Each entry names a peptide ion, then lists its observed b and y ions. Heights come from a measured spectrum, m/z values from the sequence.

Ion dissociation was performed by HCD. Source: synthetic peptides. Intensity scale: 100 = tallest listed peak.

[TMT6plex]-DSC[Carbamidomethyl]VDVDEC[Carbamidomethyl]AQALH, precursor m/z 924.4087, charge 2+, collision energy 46
mz: 156.077 | y: 100 | id: y1
mz: 806.355 | y: 68 | id: b5
mz: 592.260 | y: 34 | id: b3
mz: 345.197 | y: 26 | id: b1
mz: 1020.451 | y: 22 | id: b7
mz: 691.328 | y: 14 | id: b4
mz: 905.424 | y: 11 | id: b6
mz: 269.161 | y: 10 | id: y2
mz: 432.229 | y: 10 | id: b2
mz: 1149.493 | y: 7 | id: b8
mz: 340.198 | y: 2 | id: y3
mz: 1309.524 | y: 2 | id: b9
mz: 1380.561 | y: 1 | id: b10

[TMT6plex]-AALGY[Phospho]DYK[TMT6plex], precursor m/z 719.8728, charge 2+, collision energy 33
mz: 539.339 | y: 100 | id: y2
mz: 372.244 | y: 68 | id: b2
mz: 301.207 | y: 60 | id: b1
mz: 485.328 | y: 48 | id: b3
mz: 900.407 | y: 48 | id: b6
mz: 376.276 | y: 37 | id: y1
mz: 954.417 | y: 28 | id: y5
mz: 1067.501 | y: 18 | id: y6
mz: 1138.538 | y: 18 | id: y7
mz: 542.350 | y: 11 | id: b4
mz: 654.366 | y: 11 | id: y3
mz: 1063.470 | y: 8 | id: b7
mz: 785.380 | y: 7 | id: b5
mz: 897.396 | y: 5 | id: y4
mz: 534.254 | y: 2 | id: y6 2+
mz: 477.712 | y: 1 | id: y5 2+
mz: 569.773 | y: 1 | id: y7 2+

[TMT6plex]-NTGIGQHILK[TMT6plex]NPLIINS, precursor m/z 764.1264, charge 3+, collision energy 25
mz: 469.256 | y: 100 | id: b7 2+
mz: 525.798 | y: 100 | id: b8 2+
mz: 760.969 | y: 100 | id: b10 2+
mz: 817.991 | y: 100 | id: b11 2+
mz: 582.340 | y: 50 | id: b9 2+
mz: 656.398 | y: 50 | id: y6
mz: 979.601 | y: 50 | id: b14 2+

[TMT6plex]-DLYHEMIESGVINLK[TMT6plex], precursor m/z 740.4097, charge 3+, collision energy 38
mz: 444.227 | y: 100 | id: b5 2+
mz: 379.705 | y: 56 | id: b4 2+
mz: 621.345 | y: 52 | id: b3
mz: 376.276 | y: 42 | id: y1
mz: 509.747 | y: 27 | id: b6 2+
mz: 345.197 | y: 23 | id: b1
mz: 458.281 | y: 22 | id: b2
mz: 603.403 | y: 20 | id: y3
mz: 489.360 | y: 17 | id: y2
mz: 716.487 | y: 13 | id: y4
mz: 758.403 | y: 11 | id: b4
mz: 887.446 | y: 7 | id: b5
mz: 566.289 | y: 5 | id: b7 2+
mz: 630.810 | y: 4 | id: b8 2+
mz: 959.609 | y: 4 | id: y7
mz: 872.577 | y: 3 | id: y6
mz: 674.326 | y: 2 | id: b9 2+
mz: 1018.487 | y: 2 | id: b6
mz: 1088.651 | y: 2 | id: y8
mz: 702.837 | y: 1 | id: b10 2+
mz: 815.555 | y: 1 | id: y5

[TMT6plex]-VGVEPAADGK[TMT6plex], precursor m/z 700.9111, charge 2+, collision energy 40
mz: 433.297 | y: 100 | id: y2
mz: 787.451 | y: 78 | id: y6
mz: 614.371 | y: 60 | id: b4
mz: 386.260 | y: 44 | id: b2
mz: 485.328 | y: 40 | id: b3
mz: 548.324 | y: 30 | id: y3
mz: 968.525 | y: 27 | id: b8
mz: 329.239 | y: 26 | id: b1
mz: 619.361 | y: 17 | id: y4
mz: 782.461 | y: 15 | id: b6
mz: 1072.584 | y: 15 | id: y9
mz: 916.494 | y: 14 | id: y7

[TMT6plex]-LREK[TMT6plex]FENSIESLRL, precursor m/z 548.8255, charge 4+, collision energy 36
mz: 617.362 | y: 100 | id: y5
mz: 568.994 | y: 57 | id: b10 3+
mz: 488.285 | y: 51 | id: b8 3+
mz: 421.260 | y: 37 | id: b6 3+
mz: 598.005 | y: 36 | id: b11 3+
mz: 525.980 | y: 30 | id: b9 3+
mz: 459.275 | y: 20 | id: b7 3+
mz: 688.409 | y: 16 | id: b7 2+
mz: 731.925 | y: 16 | id: b8 2+
mz: 730.446 | y: 13 | id: y6
mz: 635.700 | y: 11 | id: b12 3+
mz: 817.478 | y: 10 | id: y7
mz: 931.521 | y: 10 | id: y8
mz: 132.102 | y: 8 | id: y1
mz: 631.387 | y: 8 | id: b6 2+
mz: 401.287 | y: 7 | id: y3
mz: 896.504 | y: 6 | id: b11 2+
mz: 288.203 | y: 5 | id: y2
mz: 329.223 | y: 4 | id: b4 3+
mz: 343.254 | y: 4 | id: b1
mz: 852.988 | y: 4 | id: b10 2+
mz: 250.181 | y: 3 | id: b2 2+
mz: 378.246 | y: 3 | id: b5 3+
mz: 314.703 | y: 2 | id: b3 2+